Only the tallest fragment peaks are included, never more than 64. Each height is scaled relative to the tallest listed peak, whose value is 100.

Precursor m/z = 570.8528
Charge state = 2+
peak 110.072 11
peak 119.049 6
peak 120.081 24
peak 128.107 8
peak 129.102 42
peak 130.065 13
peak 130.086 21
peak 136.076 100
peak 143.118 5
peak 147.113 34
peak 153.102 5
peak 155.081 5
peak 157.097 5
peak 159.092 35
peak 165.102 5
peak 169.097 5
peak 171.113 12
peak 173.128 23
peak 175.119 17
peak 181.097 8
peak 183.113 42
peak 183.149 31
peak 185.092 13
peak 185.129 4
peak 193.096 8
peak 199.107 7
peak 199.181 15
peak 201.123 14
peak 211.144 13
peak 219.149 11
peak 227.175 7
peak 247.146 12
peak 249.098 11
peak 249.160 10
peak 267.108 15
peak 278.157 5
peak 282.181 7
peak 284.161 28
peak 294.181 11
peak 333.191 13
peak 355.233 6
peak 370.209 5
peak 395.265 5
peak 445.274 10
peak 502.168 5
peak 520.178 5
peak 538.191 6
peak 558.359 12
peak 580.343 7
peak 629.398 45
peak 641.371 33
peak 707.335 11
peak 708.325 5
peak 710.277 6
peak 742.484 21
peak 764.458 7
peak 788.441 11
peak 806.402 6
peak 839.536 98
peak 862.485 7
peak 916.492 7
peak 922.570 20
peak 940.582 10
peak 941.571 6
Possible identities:
1. VTTPIALNALK [0.99]
Modifications: none | Formula: C52H93N13O15 | Calculated monoisotopic mass: 1139.6914 Da | Precursor mass error: -0.3 ppm | Explained intensity: 44% | Backbone bonds with an ion: 7 of 10 | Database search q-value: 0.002 | Source protein: X8 domain-containing protein (LOC100833466, I1GTQ8) | Observed mass: 1139.691 Da
Interpreted peaks: 147.113 (y1); 445.274 (y4); 558.359 (y5); 629.398 (y6); 742.484 (y7); 839.536 (y8); 940.582 (y9); 201.123 (b2); 129.102 (y1-H2O); 130.086 (y1-NH3); 922.570 (y9-H2O); 183.113 (b2-H2O); 284.161 (b3-H2O); 173.128 (a2); 282.181 (int PIA); 370.209 (int ALNA); 395.265 (int PIAL); 580.343 (int PIALNA)

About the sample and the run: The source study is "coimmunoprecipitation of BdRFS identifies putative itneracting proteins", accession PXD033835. The sample is from Brachypodium distachyon. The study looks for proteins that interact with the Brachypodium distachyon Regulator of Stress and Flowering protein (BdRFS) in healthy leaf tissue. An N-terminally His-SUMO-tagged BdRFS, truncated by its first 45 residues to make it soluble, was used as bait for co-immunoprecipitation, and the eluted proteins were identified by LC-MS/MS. Sample details: material: leaf; health: healthy; extract: co-immunoprecipitation eluate, in-gel trypsin digest. Proteolysis was carried out with trypsin. Source instrument: Q Exactive HF. The software merged each recognised isotope cluster into one peak at charge 1.